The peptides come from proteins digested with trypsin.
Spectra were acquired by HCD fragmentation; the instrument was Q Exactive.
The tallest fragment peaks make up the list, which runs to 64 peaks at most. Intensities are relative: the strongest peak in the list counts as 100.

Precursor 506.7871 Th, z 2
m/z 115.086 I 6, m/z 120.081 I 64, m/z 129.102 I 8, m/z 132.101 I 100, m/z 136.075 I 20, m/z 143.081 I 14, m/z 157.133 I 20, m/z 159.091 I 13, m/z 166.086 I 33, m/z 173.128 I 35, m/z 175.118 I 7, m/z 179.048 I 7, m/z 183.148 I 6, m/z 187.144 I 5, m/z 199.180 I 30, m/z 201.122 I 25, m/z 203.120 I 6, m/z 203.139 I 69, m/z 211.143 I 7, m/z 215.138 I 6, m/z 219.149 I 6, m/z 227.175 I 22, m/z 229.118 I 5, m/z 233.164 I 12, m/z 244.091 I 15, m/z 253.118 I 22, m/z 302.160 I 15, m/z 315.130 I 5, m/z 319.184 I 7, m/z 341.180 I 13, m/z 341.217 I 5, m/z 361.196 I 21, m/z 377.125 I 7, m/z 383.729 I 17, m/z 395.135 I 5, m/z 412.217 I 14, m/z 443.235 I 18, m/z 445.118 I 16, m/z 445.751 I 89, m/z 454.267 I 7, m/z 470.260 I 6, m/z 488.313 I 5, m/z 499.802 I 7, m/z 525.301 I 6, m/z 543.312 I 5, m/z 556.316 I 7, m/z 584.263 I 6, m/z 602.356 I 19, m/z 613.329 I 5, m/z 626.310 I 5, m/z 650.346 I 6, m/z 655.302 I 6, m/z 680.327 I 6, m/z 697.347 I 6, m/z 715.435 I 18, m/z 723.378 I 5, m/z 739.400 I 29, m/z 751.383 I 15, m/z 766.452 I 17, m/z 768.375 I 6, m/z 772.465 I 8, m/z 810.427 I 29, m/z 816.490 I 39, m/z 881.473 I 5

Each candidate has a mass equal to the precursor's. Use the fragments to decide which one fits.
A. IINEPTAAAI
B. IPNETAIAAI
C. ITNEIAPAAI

IINEPTAAAI (A). b and y ions matched in the spectrum: 9 for A, 7 for B and 6 for C.

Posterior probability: 99%
Interpreted peaks: y1 (132.101), a2 (199.180), y2 (203.139), b2 (227.175), internal PTAA (341.180), b3 (341.217), internal PTAAA (412.217), b4 (470.260), y6-H2O (525.301), y6 (543.312), b6-H2O (650.346), b7 (739.400), b8 (810.427), b9 (881.473)